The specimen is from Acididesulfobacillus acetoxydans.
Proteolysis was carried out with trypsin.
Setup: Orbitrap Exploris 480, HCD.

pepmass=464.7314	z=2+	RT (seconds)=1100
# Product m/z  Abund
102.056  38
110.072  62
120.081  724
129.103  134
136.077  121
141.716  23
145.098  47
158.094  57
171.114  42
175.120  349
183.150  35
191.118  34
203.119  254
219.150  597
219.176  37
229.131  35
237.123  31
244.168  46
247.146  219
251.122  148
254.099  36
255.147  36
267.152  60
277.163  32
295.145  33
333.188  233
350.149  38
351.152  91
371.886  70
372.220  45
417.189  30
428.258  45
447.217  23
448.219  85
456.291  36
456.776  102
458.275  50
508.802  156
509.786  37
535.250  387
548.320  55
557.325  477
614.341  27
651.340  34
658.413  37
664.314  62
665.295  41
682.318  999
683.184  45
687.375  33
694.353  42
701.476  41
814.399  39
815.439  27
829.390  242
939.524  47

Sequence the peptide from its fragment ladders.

In neutral form, the 2+ precursor at m/z 464.7314 has a mass of 927.448 Da.

We read the y series from the C-terminus, starting from water plus a proton (19.018):
y1 175.120: +156.102 = R
y3 333.188: +158.068 = a gap consistent with A + S, or G + T
y4 448.219: +115.031 = D
y5 535.250: +87.031 = S
y6 682.318: +147.068 = F
y7 829.390: +147.072 = F
Last y ion to MH+: 99.07 = V

Sequence with mass gaps: VFFSD{158.068}R.

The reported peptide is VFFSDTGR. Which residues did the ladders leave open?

Gap 158.068 -> TG (158.069)
Calculated mass 927.445 Da; observed 927.448 Da.

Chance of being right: 99%
Assigned peaks:
175.12  y1
333.19  y3
448.22  y4
535.25  y5
682.32  y6
829.39  y7
247.15  b2
158.09  y1-NH3
664.31  y6-H2O
665.30  y6-NH3
229.13  b2-H2O
219.15  a2
267.15  int(FF-CO)
295.15  int(FF)
120.08  F immonium